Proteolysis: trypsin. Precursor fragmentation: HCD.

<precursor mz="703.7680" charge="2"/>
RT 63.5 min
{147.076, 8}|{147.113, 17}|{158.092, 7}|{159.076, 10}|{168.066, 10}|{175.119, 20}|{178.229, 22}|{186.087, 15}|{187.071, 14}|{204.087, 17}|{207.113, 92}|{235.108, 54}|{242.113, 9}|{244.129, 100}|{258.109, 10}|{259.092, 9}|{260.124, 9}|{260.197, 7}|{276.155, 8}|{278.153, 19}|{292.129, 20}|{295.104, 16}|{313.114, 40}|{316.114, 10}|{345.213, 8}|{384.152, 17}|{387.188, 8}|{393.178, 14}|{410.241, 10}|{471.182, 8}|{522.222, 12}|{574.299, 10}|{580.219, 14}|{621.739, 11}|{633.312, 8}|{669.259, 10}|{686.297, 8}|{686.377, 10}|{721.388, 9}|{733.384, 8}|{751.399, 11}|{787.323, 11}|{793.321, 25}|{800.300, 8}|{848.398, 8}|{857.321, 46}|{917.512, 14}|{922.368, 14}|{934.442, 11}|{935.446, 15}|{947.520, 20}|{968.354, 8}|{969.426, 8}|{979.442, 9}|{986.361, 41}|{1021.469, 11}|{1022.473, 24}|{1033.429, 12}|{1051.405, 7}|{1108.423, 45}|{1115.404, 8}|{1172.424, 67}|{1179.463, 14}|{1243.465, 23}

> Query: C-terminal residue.
Lysine, K.

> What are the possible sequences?
YAGEEGMM[+15.9949]EDMK
Certainty: strong, 95%
Competing matches: n/a

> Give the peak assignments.
mz,ion
147.113,y_1
207.113,a_2
235.108,b_2
258.109,internal-AGE
278.153,y_2
292.129,b_3
316.114,internal-GEE
393.178,y_3
522.222,y_4
669.259,y_5
793.321,y_7-CH4SO
800.300,y_6
857.321,y_7
922.368,y_8-CH4SO
968.354,y_8-H2O
986.361,y_8
1051.405,y_9-CH4SO
1108.423,y_10-CH4SO
1115.404,y_9
1172.424,y_10
1179.463,y_11-CH4SO
1243.465,y_11

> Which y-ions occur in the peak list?
y1, y2, y3, y4, y5, y6, y7, y8, y9, y10 and y11.